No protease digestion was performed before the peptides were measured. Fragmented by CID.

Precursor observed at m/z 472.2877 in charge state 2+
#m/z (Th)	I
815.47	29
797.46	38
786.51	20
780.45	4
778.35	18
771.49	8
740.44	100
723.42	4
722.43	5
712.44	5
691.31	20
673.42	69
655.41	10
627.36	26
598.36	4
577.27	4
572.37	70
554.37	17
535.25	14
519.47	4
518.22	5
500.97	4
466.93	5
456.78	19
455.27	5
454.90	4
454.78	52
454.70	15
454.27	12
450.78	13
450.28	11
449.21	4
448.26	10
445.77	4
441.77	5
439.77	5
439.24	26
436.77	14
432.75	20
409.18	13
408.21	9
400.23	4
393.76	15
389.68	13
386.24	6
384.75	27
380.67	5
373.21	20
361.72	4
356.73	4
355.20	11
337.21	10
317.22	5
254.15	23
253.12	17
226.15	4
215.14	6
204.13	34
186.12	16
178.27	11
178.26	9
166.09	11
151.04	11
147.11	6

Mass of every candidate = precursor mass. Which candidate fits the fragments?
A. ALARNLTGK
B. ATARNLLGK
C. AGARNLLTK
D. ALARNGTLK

Choice B, ATARNLLGK.

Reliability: near certain
Annotated peaks:
y1: 147.11
y2-H2O: 186.12
y2: 204.13
y3: 317.22
b7-H2O^2: 361.72
y7^2: 386.24
b4: 400.23
y8^2: 436.77
internal-ARNL: 455.27
b6: 627.36
a7: 712.44
b7-H2O: 722.43
b7: 740.44
y7: 771.49
b8: 797.46
Further peaks fit a co-eluting peptide: GTITPKISK (2+), giving b4 373.21, y5 572.37, y6 673.42, y7 786.51